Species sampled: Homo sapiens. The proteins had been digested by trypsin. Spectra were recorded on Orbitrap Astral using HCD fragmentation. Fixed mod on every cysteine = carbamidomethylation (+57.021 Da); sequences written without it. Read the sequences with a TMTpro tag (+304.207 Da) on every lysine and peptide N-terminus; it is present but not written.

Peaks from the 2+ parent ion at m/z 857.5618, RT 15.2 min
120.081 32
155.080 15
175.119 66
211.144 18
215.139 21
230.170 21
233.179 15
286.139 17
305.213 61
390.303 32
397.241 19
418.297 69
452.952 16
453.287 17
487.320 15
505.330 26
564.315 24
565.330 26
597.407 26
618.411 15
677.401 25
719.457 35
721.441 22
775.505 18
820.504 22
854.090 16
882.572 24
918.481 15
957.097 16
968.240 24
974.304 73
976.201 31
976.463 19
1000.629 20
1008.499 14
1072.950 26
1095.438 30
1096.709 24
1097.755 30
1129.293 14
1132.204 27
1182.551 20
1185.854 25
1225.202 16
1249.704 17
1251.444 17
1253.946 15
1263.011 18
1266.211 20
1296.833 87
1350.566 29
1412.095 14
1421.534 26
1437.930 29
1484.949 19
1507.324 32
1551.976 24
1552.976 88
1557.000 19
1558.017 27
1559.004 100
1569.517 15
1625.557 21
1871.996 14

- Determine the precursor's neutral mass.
  Computed: 1713.109 Da. Method: (m/z − 1.00728) × 2.

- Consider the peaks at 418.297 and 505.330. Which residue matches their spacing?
  The step is 87.033; serine (S) has residue mass 87.032 and matches it.

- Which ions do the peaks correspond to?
  175.119 is y1; 597.407 is y5; 882.572 is y8; 1096.709 is y10; 1296.833 is y12; 418.297 is b1; 505.330 is b2; 618.411 is b3; 719.457 is b4; 487.320 is b2-H2O; 1000.629 is b7-H2O; 390.303 is a1; 397.241 is int SVPL; 305.213 is intact tag

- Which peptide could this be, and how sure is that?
  ISITLVSVPLIVR
Probability: 99%

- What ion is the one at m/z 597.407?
  Assignment for m/z 597.407: y5, i.e. the last 5 residues (PLIVR), charge 1+.

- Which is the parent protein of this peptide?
  Protein FAM210B, mitochondrial (FAM210B, Q96KR6), residues 165 to 177.

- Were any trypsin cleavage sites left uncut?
  Zero missed sites.

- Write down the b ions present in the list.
  b1, b2, b3 and b4.